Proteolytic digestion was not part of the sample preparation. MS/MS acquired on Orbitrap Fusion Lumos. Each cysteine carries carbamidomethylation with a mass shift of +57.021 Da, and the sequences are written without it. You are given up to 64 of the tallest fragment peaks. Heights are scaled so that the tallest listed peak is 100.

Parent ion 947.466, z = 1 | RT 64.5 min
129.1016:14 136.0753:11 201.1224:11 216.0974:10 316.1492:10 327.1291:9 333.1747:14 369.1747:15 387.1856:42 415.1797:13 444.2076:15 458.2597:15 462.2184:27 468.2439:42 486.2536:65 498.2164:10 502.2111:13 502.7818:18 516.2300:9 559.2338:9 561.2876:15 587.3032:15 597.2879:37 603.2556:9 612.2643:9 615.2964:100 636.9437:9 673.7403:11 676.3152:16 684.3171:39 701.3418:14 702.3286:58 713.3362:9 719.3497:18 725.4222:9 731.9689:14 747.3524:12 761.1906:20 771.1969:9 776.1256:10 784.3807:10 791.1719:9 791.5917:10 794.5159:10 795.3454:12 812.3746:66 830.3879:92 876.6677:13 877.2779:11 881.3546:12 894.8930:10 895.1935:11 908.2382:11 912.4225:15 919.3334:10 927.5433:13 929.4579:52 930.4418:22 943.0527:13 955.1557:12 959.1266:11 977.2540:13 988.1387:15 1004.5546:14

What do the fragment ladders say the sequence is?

The precursor m/z of 947.466 at charge 1+ translates to a neutral mass of 946.459 Da.

Beginning at water plus a proton (19.018), read the y ions from the C-terminus:
y(n) 333.1747: +314.1569 = a gap that fits K + W, or Q + W (order open)
y(n) 462.2184: +129.0437 = E
y(n) 561.2876: +99.0692 = V
y(n) 676.3152: +115.0276 = D
y(n) 747.3524: +71.0372 = A
How far from the last y ion to MH+? 200.11 = a gap that fits L/I + S, or T + V (order open)

b ladder, starting at 1.007 for a proton, read from the N-terminus:
b2 201.1224: +200.1151 = a gap that fits L/I + S, or T + V (order open)
b(n) 387.1856: +186.0632 = a gap that fits W, or A + D, or E + G (order open)
b(n) 486.2536: +99.0680 = V
b(n) 615.2964: +129.0428 = E
b(n) 702.3286: +87.0322 = S
b(n) 830.3879: +128.0593 = Q
Last b ion to whole peptide (MH+, less water): 99.07 = V

Combined: [200.1151]ADVESQV. These steps give only the mass of each gap.

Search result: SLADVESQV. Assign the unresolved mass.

200.1151: SL, 200.116 by calculation
Total: 946.461 Da calculated, 946.459 Da from the precursor.

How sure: 99%
Fragment annotation:
615.2964,b6
830.3879,b8
812.3746,b8-H2O
486.2536,b5
702.3286,b7
929.4579,precursor-H2O
387.1856,b4
468.2439,b5-H2O
684.3171,b7-H2O
597.2879,b6-H2O
462.2184,y4
930.4418,precursor-NH3
676.3152,y6
458.2597,a5
587.3032,a6
444.2076,y4-H2O
369.1747,b4-H2O
561.2876,y5
333.1747,y3
415.1797,internal ADVE
747.3524,y7
201.1224,b2
216.0974,internal SQ
316.1492,internal VES